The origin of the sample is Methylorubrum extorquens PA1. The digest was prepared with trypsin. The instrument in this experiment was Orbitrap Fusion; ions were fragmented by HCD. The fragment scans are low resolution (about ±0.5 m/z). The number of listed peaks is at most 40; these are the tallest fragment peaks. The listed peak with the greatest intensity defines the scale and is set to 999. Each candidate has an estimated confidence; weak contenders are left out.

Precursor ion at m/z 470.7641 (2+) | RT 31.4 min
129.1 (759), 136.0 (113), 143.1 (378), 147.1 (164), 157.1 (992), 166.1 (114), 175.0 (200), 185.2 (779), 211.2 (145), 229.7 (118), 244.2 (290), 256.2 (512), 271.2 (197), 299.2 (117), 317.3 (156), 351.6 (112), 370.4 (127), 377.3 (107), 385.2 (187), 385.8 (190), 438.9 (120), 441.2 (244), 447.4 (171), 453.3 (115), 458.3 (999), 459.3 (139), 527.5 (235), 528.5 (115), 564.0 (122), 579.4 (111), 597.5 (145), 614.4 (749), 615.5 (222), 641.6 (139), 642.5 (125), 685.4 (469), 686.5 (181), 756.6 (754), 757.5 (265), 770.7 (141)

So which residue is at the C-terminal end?
It is arginine (R).

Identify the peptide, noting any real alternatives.
ALAAGVPGER
Posterior probability: 0.99

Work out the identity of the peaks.
458.3  y(4)+
614.4  y(6)+
685.4  y(7)+
756.6  y(8)+
185.2  b(2)+
256.2  b(3)+
157.1  a(2)+ or y(1)-H2O+
459.3  y(4)+ M+1
615.5  y(6)+ M+1
686.5  y(7)+ M+1
757.5  y(8)+ M+1